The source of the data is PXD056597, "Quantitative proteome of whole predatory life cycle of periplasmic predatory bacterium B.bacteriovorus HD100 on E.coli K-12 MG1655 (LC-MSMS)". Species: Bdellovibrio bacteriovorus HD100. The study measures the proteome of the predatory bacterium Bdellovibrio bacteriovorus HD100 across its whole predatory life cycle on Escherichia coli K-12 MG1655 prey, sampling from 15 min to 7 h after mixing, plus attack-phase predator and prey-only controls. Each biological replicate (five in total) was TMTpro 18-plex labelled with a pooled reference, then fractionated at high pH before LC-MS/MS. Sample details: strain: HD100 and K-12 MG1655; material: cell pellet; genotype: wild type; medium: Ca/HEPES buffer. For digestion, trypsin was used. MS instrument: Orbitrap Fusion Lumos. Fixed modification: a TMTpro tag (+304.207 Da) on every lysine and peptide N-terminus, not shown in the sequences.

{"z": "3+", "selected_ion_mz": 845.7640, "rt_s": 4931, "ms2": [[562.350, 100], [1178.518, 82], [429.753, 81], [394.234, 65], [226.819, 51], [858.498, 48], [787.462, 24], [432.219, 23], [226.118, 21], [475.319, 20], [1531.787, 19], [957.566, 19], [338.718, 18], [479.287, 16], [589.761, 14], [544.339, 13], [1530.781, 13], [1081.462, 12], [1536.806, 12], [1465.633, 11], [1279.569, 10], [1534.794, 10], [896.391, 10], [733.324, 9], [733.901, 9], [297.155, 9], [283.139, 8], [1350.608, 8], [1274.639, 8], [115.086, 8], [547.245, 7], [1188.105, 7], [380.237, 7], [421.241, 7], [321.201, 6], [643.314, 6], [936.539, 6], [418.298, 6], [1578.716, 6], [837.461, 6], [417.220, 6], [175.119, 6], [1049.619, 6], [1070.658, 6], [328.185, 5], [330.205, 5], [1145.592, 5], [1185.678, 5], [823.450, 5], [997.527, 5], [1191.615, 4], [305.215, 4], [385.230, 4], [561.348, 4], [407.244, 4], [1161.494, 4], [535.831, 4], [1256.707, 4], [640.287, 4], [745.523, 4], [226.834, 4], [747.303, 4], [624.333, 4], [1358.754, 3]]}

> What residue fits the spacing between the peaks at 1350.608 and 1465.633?
The residue matching the gap of 115.025 is aspartate (D), residue mass 115.027.

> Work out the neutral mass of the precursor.
2534.270 Da, found by subtracting 1.00728 from the m/z and multiplying the difference by 3.

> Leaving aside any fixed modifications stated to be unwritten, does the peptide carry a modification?
None to report.

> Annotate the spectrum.
y1 +R at 175.119; y3 +QE at 432.219; y4 +D at 547.245; y5 +W at 733.324; y6 +Y at 896.391; y8 +GQ at 1081.462; y9 +P at 1178.518; y9^2 at 589.761; y10 +T at 1279.569; y10^2 at 640.287; y11 +A at 1350.608; y12 +D at 1465.633; y13 +L at 1578.716; b2 +GL at 475.319; b3 +S at 562.350; b5 +PQ at 787.462; b6 +A at 858.498; b7 +V at 957.566; b8 +L at 1070.658; b9 +D at 1185.678; b10 +A at 1256.707; y9-NH3 at 1161.494; b3-H2O at 544.339; internal PQ at 226.118; internal PGQ at 283.139; internal PQA at 297.155; internal VLD at 328.185; internal PQAVLD at 624.333; internal PGQYWD at 747.303; cleaved tag at 305.215

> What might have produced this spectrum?
GLSPQAVLDATPGQYWDQER
Estimated probability: 98%
Other contenders: none
Further peaks fit a co-eluting peptide: IEFELLPEGANR/2 at m/z 846.47, with y4 at 417.220; y6 at 643.314; b4 at 823.450; b5 at 936.539; b6 at 1049.619; y10 at 1145.592; y11 at 1274.639